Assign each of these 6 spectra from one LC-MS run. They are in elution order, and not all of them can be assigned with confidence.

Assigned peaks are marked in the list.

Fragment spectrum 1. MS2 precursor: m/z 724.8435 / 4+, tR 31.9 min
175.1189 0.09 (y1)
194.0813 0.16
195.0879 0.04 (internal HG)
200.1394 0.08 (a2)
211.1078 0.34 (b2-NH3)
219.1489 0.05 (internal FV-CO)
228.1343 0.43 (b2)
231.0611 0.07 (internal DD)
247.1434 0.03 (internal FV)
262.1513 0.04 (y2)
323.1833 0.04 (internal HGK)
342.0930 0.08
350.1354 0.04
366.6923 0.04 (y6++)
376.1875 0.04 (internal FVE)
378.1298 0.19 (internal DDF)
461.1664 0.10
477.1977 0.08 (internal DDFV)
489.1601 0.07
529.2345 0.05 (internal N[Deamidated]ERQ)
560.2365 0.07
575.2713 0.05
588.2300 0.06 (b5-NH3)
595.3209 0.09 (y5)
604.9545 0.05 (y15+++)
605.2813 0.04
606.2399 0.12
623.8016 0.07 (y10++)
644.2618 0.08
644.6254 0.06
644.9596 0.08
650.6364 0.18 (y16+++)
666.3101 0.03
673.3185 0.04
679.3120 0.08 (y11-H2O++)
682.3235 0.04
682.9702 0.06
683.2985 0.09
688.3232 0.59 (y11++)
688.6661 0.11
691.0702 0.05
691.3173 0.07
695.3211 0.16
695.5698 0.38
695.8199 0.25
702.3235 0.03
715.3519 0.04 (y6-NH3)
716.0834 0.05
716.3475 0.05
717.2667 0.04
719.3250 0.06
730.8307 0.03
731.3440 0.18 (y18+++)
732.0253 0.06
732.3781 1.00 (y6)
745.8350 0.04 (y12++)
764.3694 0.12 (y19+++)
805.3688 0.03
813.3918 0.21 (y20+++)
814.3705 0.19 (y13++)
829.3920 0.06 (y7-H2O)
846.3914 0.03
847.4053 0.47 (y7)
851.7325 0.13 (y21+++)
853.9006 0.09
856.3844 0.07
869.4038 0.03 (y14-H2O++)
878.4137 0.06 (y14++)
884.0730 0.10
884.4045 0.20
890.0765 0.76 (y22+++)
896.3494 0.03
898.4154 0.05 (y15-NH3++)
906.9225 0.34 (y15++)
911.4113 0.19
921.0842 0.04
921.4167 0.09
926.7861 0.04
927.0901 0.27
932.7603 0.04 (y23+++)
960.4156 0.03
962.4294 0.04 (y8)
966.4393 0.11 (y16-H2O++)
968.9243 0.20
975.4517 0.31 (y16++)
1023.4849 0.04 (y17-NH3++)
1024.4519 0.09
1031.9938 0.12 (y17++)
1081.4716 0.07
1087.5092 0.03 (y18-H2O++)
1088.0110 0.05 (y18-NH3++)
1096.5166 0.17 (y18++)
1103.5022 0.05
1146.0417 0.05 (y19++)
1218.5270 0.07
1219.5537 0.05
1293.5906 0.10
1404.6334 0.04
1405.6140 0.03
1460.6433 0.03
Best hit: VQDDFVEIHGKHN[Deamidated]ERQDDHGYISR via the M+1 peak
ID confidence: 90%
Matched intensity: 62%

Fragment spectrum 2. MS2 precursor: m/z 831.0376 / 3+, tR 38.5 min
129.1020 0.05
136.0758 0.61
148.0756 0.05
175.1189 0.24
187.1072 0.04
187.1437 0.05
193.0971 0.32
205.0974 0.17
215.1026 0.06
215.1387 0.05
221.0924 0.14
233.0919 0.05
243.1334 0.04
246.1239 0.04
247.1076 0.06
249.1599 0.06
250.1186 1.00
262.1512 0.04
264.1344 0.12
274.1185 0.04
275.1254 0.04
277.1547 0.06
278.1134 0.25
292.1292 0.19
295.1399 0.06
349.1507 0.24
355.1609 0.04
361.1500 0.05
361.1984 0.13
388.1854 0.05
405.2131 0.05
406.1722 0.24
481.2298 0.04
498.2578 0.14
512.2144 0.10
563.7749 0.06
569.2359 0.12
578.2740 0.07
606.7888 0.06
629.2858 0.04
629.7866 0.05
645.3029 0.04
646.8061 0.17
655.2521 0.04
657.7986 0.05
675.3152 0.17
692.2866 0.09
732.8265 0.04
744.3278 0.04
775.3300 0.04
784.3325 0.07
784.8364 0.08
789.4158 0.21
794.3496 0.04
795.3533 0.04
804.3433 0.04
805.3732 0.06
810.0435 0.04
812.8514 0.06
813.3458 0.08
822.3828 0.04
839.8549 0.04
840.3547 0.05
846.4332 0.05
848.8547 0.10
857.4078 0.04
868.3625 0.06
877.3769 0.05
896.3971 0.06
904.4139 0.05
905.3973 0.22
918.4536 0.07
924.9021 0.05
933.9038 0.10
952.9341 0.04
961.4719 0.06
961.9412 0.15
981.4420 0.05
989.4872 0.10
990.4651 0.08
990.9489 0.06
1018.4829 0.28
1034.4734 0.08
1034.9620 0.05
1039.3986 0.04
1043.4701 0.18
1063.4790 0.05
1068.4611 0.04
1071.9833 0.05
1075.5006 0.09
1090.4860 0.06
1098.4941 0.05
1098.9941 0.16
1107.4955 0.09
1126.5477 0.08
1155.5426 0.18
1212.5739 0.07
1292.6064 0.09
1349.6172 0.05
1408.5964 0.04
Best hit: unknown

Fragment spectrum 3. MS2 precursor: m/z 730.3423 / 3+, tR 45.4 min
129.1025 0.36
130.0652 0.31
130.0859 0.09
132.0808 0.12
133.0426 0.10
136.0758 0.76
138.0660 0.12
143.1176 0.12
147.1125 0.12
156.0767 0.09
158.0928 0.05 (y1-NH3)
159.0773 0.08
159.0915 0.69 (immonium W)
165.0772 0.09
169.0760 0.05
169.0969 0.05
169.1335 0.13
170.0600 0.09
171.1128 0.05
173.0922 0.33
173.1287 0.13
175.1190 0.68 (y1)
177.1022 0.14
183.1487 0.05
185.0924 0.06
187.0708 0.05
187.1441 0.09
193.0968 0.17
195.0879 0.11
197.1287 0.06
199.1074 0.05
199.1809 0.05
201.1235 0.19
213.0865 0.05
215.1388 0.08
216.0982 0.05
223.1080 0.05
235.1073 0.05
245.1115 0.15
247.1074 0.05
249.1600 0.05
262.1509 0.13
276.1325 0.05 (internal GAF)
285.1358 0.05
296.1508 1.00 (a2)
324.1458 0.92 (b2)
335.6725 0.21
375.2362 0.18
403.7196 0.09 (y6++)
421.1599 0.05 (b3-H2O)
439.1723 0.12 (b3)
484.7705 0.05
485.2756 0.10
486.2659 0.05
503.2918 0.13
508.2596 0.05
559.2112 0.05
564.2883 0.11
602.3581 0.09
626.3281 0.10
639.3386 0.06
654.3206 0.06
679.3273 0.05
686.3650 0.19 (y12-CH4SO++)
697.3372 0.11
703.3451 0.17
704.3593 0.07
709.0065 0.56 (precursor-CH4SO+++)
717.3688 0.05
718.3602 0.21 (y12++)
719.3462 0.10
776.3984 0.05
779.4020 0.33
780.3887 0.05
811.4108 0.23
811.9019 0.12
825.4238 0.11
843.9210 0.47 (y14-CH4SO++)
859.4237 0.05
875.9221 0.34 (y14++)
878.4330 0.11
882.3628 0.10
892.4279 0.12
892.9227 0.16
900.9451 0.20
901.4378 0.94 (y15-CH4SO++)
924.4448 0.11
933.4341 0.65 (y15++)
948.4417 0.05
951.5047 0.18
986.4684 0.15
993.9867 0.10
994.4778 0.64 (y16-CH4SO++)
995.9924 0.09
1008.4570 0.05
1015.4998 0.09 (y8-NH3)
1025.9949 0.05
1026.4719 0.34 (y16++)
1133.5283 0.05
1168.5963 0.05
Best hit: HWN[Deamidated]EWGAFQPQ[Deamidated]M[Oxidation]QSLRR
ID confidence: 80%
Alternatives: HWN[Deamidated]EWGAFQPQM[Oxidation]Q[Deamidated]SLRR 15%
Localization is not certain.

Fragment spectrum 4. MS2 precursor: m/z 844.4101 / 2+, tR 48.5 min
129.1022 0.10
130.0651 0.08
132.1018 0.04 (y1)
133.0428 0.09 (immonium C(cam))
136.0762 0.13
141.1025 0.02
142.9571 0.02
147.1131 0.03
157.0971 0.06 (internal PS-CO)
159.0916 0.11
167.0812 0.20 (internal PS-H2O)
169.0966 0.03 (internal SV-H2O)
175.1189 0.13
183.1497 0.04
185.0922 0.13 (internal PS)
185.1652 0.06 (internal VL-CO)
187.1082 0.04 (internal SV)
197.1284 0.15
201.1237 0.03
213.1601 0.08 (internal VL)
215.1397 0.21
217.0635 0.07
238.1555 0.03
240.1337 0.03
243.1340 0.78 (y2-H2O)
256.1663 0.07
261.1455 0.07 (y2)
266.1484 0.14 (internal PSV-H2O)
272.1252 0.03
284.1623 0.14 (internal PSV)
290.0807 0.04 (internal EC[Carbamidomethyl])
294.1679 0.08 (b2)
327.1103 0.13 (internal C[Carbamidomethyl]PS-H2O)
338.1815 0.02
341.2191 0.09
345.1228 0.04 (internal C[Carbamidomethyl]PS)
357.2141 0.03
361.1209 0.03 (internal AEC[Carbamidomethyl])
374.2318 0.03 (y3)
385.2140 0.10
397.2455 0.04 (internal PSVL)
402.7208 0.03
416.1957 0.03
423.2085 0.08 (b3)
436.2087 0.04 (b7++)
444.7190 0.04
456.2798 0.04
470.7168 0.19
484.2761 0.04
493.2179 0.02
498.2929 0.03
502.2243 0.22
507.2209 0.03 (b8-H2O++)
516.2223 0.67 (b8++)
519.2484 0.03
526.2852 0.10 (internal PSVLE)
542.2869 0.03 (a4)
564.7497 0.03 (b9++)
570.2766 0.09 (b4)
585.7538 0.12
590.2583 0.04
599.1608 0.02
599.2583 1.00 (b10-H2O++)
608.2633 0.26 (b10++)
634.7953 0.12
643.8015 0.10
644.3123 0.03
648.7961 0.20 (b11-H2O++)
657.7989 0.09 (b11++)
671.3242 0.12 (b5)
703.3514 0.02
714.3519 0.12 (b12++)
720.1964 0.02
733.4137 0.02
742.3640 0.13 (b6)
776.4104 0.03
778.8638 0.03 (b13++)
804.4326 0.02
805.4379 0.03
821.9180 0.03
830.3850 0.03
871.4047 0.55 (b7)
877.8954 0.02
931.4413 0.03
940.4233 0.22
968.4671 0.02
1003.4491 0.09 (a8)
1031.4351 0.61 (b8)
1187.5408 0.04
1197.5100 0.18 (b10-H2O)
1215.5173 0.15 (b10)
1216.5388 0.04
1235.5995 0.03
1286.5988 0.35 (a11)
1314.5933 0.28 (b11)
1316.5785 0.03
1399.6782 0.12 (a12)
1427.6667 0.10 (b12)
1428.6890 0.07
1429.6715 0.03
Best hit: RHEFTAEC[Carbamidomethyl]PSVLEL
ID confidence: 99%
Matched intensity: 70%

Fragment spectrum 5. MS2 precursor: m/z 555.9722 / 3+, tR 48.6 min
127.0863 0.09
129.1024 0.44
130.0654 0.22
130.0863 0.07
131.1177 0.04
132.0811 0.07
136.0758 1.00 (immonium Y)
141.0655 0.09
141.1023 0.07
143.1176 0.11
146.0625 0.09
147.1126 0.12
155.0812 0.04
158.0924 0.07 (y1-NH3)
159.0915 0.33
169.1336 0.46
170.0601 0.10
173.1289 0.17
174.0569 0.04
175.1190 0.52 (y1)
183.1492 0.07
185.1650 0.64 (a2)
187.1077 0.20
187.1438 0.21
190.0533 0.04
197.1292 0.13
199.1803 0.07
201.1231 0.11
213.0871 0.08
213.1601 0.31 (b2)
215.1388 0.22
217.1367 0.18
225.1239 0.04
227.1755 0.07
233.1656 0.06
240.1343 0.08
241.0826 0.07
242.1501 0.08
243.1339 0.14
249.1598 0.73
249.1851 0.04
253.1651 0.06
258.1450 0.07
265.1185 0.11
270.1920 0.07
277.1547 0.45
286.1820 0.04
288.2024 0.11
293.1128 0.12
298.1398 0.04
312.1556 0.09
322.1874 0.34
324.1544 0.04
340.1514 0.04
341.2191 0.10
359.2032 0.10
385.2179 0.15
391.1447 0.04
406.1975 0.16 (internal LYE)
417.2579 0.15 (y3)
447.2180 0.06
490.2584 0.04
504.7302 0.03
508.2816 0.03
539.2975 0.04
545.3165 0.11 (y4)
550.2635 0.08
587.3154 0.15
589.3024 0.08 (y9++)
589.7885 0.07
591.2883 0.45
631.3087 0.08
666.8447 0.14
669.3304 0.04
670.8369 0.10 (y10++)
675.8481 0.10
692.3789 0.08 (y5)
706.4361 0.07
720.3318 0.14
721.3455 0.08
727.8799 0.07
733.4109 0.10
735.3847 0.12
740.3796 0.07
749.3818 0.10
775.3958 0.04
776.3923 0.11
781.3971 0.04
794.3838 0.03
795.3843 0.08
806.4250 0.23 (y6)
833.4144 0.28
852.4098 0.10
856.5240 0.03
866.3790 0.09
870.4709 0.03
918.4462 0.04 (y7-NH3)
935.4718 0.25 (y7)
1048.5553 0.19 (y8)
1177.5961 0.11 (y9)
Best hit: VILYELENFQGK[Carbamidomethyl]R
ID confidence: 75%

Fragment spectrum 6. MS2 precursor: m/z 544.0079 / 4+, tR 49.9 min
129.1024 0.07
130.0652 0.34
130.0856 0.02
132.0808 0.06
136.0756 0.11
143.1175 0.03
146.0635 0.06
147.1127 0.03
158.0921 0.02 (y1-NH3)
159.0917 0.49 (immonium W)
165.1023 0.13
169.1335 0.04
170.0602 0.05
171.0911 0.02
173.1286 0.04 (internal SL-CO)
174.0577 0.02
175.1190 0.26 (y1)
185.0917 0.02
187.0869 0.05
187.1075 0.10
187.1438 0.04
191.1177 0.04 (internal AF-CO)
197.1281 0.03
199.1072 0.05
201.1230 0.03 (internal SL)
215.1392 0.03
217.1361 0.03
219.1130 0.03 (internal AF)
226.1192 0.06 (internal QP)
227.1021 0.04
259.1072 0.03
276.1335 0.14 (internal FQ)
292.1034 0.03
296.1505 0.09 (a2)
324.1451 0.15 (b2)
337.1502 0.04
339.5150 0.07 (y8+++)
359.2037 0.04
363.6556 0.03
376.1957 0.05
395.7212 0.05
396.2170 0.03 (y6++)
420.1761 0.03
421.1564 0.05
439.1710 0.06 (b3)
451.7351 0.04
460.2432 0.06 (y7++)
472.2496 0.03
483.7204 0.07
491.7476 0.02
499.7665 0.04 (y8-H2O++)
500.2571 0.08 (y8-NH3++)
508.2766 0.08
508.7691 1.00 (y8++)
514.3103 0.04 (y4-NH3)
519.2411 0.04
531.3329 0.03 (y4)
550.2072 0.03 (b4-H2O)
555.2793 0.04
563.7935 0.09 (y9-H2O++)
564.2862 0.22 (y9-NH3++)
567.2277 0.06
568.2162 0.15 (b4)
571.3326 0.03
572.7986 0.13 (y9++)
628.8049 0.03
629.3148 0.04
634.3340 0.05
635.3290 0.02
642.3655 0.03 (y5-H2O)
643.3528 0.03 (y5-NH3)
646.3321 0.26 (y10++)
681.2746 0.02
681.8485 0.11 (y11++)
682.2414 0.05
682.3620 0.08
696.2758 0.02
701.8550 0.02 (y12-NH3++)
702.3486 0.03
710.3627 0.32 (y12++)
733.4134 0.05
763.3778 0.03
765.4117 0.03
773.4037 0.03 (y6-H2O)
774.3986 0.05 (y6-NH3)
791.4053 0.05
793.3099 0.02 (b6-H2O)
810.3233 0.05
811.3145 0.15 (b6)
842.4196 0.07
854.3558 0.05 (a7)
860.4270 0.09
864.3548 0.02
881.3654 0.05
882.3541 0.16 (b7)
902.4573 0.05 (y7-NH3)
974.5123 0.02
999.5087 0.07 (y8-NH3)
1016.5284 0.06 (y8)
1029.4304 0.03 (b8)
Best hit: HWN[Deamidated]EWGAFQPQMQ[Deamidated]SLRR
ID confidence: 70%
Alternatives: HWN[Deamidated]EWGAFQPQ[Deamidated]MQSLRR 30%
Localization is not certain.

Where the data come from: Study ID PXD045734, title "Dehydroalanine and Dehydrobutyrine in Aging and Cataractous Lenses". Taxon: Homo sapiens. Conditions of this sample: material: lens fiber cells; extract: urea-insoluble fraction; lens region: inner nucleus. Digestion was done with trypsin. Instrument: Q Exactive; fragmentation: HCD.